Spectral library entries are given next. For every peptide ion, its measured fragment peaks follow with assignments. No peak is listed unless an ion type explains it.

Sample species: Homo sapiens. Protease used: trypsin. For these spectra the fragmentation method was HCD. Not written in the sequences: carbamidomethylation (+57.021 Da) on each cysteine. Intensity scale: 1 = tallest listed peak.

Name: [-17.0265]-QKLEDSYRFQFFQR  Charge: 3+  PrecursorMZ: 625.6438
m/z = 120.081; intensity = 1.00; id = Imm-F
m/z = 240.134; intensity = 0.96; id = b2
m/z = 818.397; intensity = 0.94; id = y12++
m/z = 761.855; intensity = 0.90; id = y11++
m/z = 697.333; intensity = 0.86; id = y10++
m/z = 175.119; intensity = 0.72; id = y1
m/z = 222.123; intensity = 0.51; id = b2-H2O
m/z = 335.207; intensity = 0.50; id = b3-H2O
m/z = 136.075; intensity = 0.46; id = Imm-Y
m/z = 353.217; intensity = 0.39; id = b3
m/z = 753.347; intensity = 0.33; id = y11-NH3++
m/z = 752.852; intensity = 0.30; id = y11-H2O++
m/z = 872.439; intensity = 0.30; id = y6
m/z = 597.313; intensity = 0.24; id = y4
m/z = 215.138; intensity = 0.24; id = internal LE-CO
m/z = 102.055; intensity = 0.20; id = Imm-E
m/z = 223.107; intensity = 0.19; id = b2-NH3
m/z = 725.372; intensity = 0.18; id = y5
m/z = 101.071; intensity = 0.17; id = Imm-Q
m/z = 450.245; intensity = 0.16; id = y3
m/z = 243.132; intensity = 0.15; id = internal LE
m/z = 325.223; intensity = 0.14; id = a3
m/z = 596.304; intensity = 0.13; id = y8++
m/z = 1011.514; intensity = 0.12; id = y7-NH3
m/z = 158.092; intensity = 0.11; id = y1-NH3
m/z = 286.150; intensity = 0.11; id = y2-NH3
m/z = 276.132; intensity = 0.10; id = internal FQ
m/z = 303.177; intensity = 0.10; id = y2
m/z = 112.087; intensity = 0.08; id = Imm-R-NH3
m/z = 482.262; intensity = 0.08; id = b4
m/z = 514.772; intensity = 0.08; id = y7++
m/z = 631.311; intensity = 0.08; id = y9-NH3++
m/z = 809.887; intensity = 0.08; id = y12-NH3++
m/z = 708.344; intensity = 0.07; id = y5-NH3
m/z = 506.262; intensity = 0.06; id = y7-NH3++
m/z = 433.219; intensity = 0.05; id = y3-NH3
m/z = 688.330; intensity = 0.05; id = y10-H2O++
m/z = 1174.574; intensity = 0.05; id = y8-NH3
m/z = 688.820; intensity = 0.05; id = y10-NH3++
Chance of being right: 99%